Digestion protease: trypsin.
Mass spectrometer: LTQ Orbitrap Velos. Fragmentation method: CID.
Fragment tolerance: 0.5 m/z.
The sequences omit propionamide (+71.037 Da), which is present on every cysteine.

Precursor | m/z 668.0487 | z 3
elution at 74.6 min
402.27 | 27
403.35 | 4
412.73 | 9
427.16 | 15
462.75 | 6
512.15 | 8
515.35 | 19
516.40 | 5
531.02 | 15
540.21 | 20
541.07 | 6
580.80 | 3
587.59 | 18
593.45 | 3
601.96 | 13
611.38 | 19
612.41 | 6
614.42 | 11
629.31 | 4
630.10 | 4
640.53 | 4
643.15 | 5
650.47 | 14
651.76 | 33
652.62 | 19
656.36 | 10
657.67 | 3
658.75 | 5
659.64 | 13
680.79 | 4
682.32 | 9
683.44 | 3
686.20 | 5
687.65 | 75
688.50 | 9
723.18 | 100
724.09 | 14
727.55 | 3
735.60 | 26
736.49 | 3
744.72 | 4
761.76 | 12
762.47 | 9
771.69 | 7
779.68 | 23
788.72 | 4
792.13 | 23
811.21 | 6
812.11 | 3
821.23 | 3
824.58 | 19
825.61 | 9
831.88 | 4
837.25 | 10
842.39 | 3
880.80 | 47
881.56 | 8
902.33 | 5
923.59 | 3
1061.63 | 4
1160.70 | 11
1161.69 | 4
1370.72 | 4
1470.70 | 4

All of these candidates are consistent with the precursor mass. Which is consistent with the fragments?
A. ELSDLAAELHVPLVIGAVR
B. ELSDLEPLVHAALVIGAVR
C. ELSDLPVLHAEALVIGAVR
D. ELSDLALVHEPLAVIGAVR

Answer: A, ELSDLAAELHVPLVIGAVR. Matched ions (b and y): 19 for A, 11 for B, 9 for C and 12 for D.

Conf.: secure
Peak identities:
402.27: y(4)
403.35: y(4) isotope
412.73: y(8)^2
427.16: b(4)-H2O
515.35: y(5)
516.40: y(5) isotope
531.02: y(10)^2
540.21: b(10)^2 or b(5)-H2O
587.59: y(11)^2 or y(17)^3
611.38: b(6)-H2O
612.41: b(6)-H2O isotope
614.42: y(6)
629.31: b(6)
651.76: y(12)^2
682.32: b(7)-H2O
683.44: b(7)-H2O isotope
687.65: y(13)^2
723.18: y(14)^2
727.55: y(7)
735.60: b(14)-H2O^2
744.72: b(14)^2
779.68: y(15)^2
792.13: b(15)-H2O^2
824.58: y(8)
825.61: y(8) isotope
837.25: y(16)^2
880.80: y(17)^2
923.59: y(9)
1061.63: b(10)-H2O
1160.70: b(11)-H2O
1161.69: b(11)-H2O isotope
1370.72: b(13)-H2O